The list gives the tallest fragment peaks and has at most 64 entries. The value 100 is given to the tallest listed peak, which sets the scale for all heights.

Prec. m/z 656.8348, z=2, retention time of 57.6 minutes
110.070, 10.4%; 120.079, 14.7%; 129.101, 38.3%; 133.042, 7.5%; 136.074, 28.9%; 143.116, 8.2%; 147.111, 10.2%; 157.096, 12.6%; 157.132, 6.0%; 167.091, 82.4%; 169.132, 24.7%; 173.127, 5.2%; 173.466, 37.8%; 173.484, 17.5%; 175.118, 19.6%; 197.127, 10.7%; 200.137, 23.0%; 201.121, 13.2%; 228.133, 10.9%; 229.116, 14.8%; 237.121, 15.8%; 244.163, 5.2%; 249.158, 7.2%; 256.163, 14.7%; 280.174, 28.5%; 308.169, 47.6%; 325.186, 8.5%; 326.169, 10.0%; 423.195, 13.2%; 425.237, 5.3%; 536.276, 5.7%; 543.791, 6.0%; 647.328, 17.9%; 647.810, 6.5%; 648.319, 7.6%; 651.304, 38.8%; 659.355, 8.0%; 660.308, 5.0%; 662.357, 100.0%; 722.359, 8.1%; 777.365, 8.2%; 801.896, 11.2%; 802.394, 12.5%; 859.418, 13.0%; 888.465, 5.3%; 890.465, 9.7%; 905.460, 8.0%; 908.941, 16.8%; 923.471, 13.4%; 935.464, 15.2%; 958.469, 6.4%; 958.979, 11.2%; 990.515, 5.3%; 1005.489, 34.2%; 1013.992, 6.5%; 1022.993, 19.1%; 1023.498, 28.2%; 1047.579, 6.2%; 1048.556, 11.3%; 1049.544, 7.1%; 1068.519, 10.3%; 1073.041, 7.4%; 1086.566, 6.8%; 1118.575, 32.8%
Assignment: H[Carbamidomethyl]LDLDPNLYR
Match confidence: fair, 70%
Lower-ranked matches: [Carbamidomethyl]-HLDLDPNLYR (speculative, 20%)
The doubt is over which residue is modified.
Peak assignments (first sequence): 175.118 y1, 662.357 y5, 890.465 y7, 1005.489 y8, 1118.575 y9, 308.169 b2, 423.195 b3, 536.276 b4, 651.304 b5, 167.091 a1, 280.174 a2, 648.319 parent-NH3^2, 200.137 int NL-CO, 201.121 int LD-CO, 228.133 int NL, 229.116 int LD, 325.186 int PNL, 326.169 int LDP, 110.070 imm. H, 136.074 imm. Y

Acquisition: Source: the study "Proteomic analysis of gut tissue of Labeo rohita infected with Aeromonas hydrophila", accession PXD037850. Origin (species): Labeo rohita. Sample conditions: material: intestine tissue; treatment: vehicle (PBS injection); time: 48 hours post infection. The protease used was trypsin. Mass spectrometer: Orbitrap Fusion. Fragmentation method: HCD.